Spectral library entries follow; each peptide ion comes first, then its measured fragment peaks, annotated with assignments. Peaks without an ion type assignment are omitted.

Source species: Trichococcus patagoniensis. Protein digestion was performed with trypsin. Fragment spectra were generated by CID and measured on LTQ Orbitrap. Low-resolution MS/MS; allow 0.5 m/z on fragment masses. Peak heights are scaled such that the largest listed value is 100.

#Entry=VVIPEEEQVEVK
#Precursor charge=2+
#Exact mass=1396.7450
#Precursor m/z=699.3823
#Peak m/z	int %	assignment
543.86	60	y9^2
584.11	3	y5-H2O
600.14	36	y10^2
1086.39	100	y9
1152.49	3	b10
1199.48	12	y10
1251.38	3	b11
Chance of being right: 99%

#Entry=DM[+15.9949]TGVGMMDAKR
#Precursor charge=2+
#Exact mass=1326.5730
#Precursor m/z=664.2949
#Peak m/z	int %	assignment
374.33	12	y3
520.11	8	b5
533.00	24	y10^2
606.79	100	y11^2
620.28	20	y5
655.19	70	precursor-H2O^2
808.29	69	y7
809.33	13	y7+i
964.32	29	y9
1065.33	28	y10
1066.25	8	y10+i
1153.29	7	b11
Chance of being right: 98%